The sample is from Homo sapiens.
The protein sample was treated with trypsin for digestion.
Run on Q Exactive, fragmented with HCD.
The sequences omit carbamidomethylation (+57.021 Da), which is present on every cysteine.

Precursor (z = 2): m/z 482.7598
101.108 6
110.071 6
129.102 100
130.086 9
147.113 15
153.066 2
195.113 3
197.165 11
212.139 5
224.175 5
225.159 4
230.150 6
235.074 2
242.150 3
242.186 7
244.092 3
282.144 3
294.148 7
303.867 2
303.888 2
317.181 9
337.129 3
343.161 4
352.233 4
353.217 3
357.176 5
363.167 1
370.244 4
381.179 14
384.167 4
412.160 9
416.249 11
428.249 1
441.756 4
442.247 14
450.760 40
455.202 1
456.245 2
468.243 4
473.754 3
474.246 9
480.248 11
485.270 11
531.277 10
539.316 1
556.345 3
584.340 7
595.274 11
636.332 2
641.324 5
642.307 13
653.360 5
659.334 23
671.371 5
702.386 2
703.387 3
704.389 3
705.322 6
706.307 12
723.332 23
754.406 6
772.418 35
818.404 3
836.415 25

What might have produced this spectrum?
KLQDVSM[+15.9949]K
Est. probability: 0.99

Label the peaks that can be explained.
ion	m/z
y1	147.113
y2	294.148
y3	381.179
y4	480.248
y5	595.274
y6	723.332
y7	836.415
b2	242.186
b3	370.244
b4	485.270
b5	584.340
b6	671.371
b7	818.404
y1-H2O	129.102
y1-NH3	130.086
y2-CH4SO	230.150
y3-CH4SO	317.181
y3-H2O	363.167
y4-CH4SO	416.249
y5-CH4SO	531.277
y6-CH4SO	659.334
y6-H2O	705.322
y6-NH3	706.307
y7-CH4SO	772.418
b2-H2O	224.175
b2-NH3	225.159
b3-H2O	352.233
b3-NH3	353.217
b4-NH3	468.243
b6-H2O	653.360
b7-CH4SO	754.406
a1	101.108
a5	556.345
parent-CH4SO++	450.760
parent-H2O++	473.754
parent-NH3++	474.246
int QDV	343.161
int LQD	357.176
int LQDV	456.245